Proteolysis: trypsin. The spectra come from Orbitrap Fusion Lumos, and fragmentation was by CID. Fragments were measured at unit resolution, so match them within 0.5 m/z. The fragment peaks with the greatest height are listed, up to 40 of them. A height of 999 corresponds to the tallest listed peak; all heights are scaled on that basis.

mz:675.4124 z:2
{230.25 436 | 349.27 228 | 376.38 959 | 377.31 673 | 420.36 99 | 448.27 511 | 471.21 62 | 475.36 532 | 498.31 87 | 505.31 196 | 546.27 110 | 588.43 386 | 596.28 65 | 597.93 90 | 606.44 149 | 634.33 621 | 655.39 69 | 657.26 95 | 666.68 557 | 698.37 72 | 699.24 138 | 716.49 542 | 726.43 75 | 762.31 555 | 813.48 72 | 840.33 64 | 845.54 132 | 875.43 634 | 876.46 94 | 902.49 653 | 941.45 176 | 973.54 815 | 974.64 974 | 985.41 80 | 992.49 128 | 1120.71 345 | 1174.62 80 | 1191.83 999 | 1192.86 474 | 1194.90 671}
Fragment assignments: y1 (376.38); y2 (475.36); y3 (588.43); y4 (716.49); y5 (845.54); y6 (902.49); y7 (973.54); b2 (448.27); b3 (505.31); b4 (634.33); b5 (762.31); b6 (875.43); b7 (974.64); a1 (349.27); a2 (420.36); a4 (606.44); p-H2O^2 (666.68); b6 isotope (876.46)
Proposed peptide: [TMT6plex]-FAGEQLVK[TMT6plex]
Confidence: almost certain, 99%
Mods: a TMT 6/10/11-plex tag on the N-terminus and a TMT 6/10/11-plex tag on K8; Chemical formula: C57[13C]8H106N12[15N]2O16; Precursor mass error: -1.3 ppm; Cleavages seen: 7 of 7; Order not shown by the fragments: none